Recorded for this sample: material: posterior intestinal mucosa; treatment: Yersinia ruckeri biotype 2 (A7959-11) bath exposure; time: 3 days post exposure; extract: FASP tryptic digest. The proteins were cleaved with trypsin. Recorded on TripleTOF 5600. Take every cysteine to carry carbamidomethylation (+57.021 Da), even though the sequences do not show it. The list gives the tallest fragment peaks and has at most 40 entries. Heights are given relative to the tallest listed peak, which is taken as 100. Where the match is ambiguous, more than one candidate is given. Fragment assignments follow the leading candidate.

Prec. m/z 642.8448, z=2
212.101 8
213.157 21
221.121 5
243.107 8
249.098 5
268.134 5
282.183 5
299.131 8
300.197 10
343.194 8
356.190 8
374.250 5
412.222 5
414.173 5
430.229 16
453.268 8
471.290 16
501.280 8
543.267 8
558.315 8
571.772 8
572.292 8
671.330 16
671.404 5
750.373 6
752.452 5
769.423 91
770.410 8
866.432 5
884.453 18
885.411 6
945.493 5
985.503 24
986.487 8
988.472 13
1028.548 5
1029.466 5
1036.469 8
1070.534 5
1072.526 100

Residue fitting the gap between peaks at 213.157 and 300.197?
The two peaks differ by 87.040; this matches serine (S), residue mass 87.032.

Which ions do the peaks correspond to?
212.10 [PN internal]; 213.16 [b2]; 282.18 [b3-H2O]; 300.20 [b3]; 412.22 [SPNL internal]; 471.29 [y4]; 558.32 [y5]; 769.42 [y7]; 866.43 [y8-H2O]; 884.45 [y8]; 985.50 [y9]; 1072.53 [y10]

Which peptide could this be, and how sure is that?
{"VLSTDPNSPNLK": "99%"}

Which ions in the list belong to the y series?
y4, y5, y7, y8, y9 and y10.

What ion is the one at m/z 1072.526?
Identity of m/z 1072.526: y10 - the last 10 residues (STDPNSPNLK), charge 1+.